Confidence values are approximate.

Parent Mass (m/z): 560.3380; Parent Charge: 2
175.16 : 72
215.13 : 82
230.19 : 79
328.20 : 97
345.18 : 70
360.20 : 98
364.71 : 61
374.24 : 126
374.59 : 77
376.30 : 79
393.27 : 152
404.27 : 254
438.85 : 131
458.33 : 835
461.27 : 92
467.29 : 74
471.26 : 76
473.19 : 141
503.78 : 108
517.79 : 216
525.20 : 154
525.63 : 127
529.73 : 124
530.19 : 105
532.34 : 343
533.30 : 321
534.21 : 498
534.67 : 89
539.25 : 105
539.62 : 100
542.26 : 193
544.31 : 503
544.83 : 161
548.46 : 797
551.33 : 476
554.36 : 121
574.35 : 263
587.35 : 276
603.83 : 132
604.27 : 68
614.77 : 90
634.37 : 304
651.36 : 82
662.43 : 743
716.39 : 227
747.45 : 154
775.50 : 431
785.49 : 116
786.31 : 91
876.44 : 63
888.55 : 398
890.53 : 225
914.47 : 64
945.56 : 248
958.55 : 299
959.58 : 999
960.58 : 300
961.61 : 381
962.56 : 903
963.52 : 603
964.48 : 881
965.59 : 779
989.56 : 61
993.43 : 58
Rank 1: (tmtpro)-VEEILGR
Estimated probability: 99%
PTMs: a TMTpro tag on the N-terminus
Molecular formula: C43[13C]7H87N11[15N]2O15
Calculated monoisotopic mass: 1118.6620 Da
Precursor error: -0.5 ppm
Share of listed intensity explained: 29%
Cleavages seen: 6 of 6
Peak assignments: y1+ at 175.16, y2-NH3+ at 215.13, y3-NH3+ at 328.20, y3+ at 345.18, a1+ at 376.30, b1+ at 404.27, y4+ at 458.33, parent-H2O++ at 551.33, y5+ at 587.35, a3+ at 634.37, b3+ at 662.43, y6+ at 716.39, a4+ at 747.45, b4+ at 775.50, b5+ at 888.55, b6+ at 945.56

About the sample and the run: The origin of the sample is Streptomyces formicae. Sample conditions: material: whole-cell biomass; medium: SFM agar; time: 5 days growth. Protein cleavage by trypsin. Instrument: Orbitrap Eclipse (fragmentation by CID). Expect fragment mass errors of up to 0.5 m/z.